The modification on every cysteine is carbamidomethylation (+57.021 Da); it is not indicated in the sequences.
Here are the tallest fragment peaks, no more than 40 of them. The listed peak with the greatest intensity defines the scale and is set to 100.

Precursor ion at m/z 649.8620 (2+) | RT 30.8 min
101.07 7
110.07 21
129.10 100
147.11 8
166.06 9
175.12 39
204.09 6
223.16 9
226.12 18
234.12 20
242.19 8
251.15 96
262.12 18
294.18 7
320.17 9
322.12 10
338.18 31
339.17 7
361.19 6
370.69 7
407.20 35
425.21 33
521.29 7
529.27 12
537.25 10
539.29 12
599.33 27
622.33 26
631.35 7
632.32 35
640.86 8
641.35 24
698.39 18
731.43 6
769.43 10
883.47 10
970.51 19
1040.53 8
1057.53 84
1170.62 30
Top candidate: KLSSNAVSHVTR
Confidence: 0.99
PTMs: none
Molecular formula: C54H95N19O18
Monoisotopic mass: 1297.7102 Da
Error: -0.6 ppm
Intensity explained: 45%
Bond coverage: 8 of 11
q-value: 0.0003
Source protein: ATP-dependent RNA helicase DDX50 (Ddx50, Q99MJ9)
Taxon: Mus musculus
Observed mass: 1297.709 Da
Residues whose order the peaks leave open: S8-T11
Assigned peaks: 1057.53 y10, 175.12 y1, 425.21 internal SHVT, 338.18 internal HVT, 1170.62 y11, 599.33 y5, 641.35 precursor-NH3++, 110.07 immonium H, 970.51 y9, 698.39 y6, 529.27 y10++, 883.47 y8, 769.43 y7, 320.17 internal HVT-H2O, 640.86 precursor-H2O++, 242.19 b2

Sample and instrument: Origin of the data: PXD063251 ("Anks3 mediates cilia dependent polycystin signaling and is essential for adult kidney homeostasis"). The sample is from Mus musculus. Conditions of this sample: strain: Pkd1 flox/flox; Pax8rtTA; TetOCre; material: primary kidney cell culture; extract: anti-Anks3 immunoprecipitate, 75 kDa gel band. Cleavage enzyme: trypsin. Note that the instrument was Q Exactive Plus.